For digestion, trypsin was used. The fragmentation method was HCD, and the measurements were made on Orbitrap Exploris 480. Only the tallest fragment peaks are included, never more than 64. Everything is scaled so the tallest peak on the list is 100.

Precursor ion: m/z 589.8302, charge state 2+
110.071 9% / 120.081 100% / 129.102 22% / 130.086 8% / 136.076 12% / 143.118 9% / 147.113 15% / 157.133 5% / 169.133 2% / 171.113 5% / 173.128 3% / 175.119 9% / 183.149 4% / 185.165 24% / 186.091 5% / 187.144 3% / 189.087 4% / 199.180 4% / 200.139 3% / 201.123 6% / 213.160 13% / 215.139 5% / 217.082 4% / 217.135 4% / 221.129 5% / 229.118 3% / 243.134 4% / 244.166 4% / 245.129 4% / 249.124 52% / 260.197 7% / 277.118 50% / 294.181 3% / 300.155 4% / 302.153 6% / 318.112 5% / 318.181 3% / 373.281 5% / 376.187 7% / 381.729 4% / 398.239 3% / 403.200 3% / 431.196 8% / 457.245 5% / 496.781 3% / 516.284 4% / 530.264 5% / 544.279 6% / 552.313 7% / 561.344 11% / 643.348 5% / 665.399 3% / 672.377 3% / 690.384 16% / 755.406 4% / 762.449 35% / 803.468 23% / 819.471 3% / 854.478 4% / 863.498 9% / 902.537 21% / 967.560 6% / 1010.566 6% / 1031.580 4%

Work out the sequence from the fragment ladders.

Precursor m/z 589.8302, charge 2+, neutral mass 1177.646 Da.

Start at 19.018 (water plus a proton) and follow the y series from the C-terminus:
y1 147.113: +128.095 = K
y2 260.197: +113.084 = L/I
y3 373.281: +113.084 = L/I
y5 561.344: +188.063 = perhaps G + M, or S + T (order unknown)
y6 690.384: +129.040 = E
y7 803.468: +113.084 = L/I
y8 902.537: +99.069 = V
y9 1031.580: +129.043 = E
MH+ - last y ion: 147.07 = F

b series (read from the N-terminus; start 1.007, a proton):
b2 277.118: +276.111 = perhaps E + F (order unknown)
b3 376.187: +99.069 = V

Together the steps give FEVLE<gap 188.063>LLK, with each open stretch written as its mass. L is written for L/I.

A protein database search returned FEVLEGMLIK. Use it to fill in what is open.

188.063: GM, 188.062 by calculation
Calculated mass 1177.642 Da; observed 1177.646 Da.

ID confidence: 99%
Explained peaks: 120.081 F immonium; 129.102 y1-H2O; 130.086 y1-NH3; 147.113 y1; 185.165 internal VL-CO; 201.123 internal EV-CO; 213.160 internal VL; 215.139 internal LE-CO; 229.118 internal EV; 243.134 internal LE; 249.124 a2; 260.197 y2; 277.118 b2; 300.155 internal LEG; 302.153 internal GML; 318.112 internal EGM; 373.281 y3; 376.187 b3; 431.196 internal LEGM; 561.344 y5; 672.377 y6-H2O; 690.384 y6; 803.468 y7; 902.537 y8; 1031.580 y9